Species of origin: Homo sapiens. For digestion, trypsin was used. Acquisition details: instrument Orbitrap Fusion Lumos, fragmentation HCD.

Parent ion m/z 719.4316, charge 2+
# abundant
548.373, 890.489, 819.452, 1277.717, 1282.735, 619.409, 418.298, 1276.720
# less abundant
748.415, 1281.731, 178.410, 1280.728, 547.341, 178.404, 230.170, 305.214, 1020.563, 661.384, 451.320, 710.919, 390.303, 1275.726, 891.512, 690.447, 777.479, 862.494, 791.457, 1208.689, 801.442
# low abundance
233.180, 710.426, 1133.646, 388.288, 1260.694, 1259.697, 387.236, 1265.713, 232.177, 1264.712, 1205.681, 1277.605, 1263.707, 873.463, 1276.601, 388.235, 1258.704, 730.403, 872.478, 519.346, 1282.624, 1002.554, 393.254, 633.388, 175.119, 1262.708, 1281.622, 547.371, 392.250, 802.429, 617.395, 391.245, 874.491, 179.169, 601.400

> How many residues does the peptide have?
The peptide has 8 residues.

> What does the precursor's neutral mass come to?
The value is 1436.849 Da, the product of (m/z − 1.00728) and 2.

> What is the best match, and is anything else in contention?
#1 (tmtpro)-LENSAAPK(tmtpro) - confident

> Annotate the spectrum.
y1 = 451.320, y2 = 548.373, y3 = 619.409, y4 = 690.447, y5 = 777.479, y7 = 1020.563, b1 = 418.298, b2 = 547.341, b3 = 661.384, b4 = 748.415, b5 = 819.452, b6 = 890.489, y3-H2O = 601.400, y6-NH3 = 874.491, y7-H2O = 1002.554, b4-H2O = 730.403, b5-H2O = 801.442, b5-NH3 = 802.429, b6-H2O = 872.478, b6-NH3 = 873.463, a1 = 390.303, a2 = 519.346, a3 = 633.388, a5 = 791.457, a6 = 862.494, parent-H2O++ = 710.426, parent-NH3++ = 710.919, tag ion = 305.214

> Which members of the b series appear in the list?
b1, b2, b3, b4, b5 and b6.

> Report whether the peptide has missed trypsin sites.
No site was missed.

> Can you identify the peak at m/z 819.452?
m/z 819.452 is b5: the first 5 residues (LENSA), charge 1+.